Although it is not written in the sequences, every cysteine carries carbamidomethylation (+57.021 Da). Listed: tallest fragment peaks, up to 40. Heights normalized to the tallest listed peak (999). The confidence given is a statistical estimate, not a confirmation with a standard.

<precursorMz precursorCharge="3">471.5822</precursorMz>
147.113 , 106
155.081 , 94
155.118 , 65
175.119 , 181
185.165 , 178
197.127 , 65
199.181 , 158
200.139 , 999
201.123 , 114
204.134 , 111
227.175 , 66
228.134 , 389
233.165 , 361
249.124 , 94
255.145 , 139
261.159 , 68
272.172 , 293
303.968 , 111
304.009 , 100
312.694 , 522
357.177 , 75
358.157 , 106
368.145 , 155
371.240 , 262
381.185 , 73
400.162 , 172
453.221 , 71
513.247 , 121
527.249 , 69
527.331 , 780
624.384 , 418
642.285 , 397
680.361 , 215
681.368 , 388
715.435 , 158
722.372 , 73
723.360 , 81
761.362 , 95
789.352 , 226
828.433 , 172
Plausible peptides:
* FDHLEFPGVVPR, probability 99%
Calculated mass: 1411.7248 Da
Share of listed intensity explained: 45%
Backbone bonds with an ion: 8 of 11
Protein: Mannosyltransferase (ALG12, A5PJJ2)
Order not shown by the fragments: F1-H3, G8-V9
Annotation: int(PG) 155.08 | y1+ 175.12 | int(VP) 197.13 | y2-NH3+ 255.15 | y2+ 272.17 | y6++ 312.69 | y3+ 371.24 | b3+ 400.16 | b4+ 513.25 | y5+ 527.33 | y6+ 624.38 | b5+ 642.29 | a6+ 761.36 | b6+ 789.35

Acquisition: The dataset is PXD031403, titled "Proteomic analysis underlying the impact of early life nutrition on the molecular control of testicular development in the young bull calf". The sample is from Bos taurus. Experimental condition: material: testes parenchyma. The enzyme used for digestion was trypsin. The peptide ions were fragmented by HCD; the mass spectrometer was Q Exactive.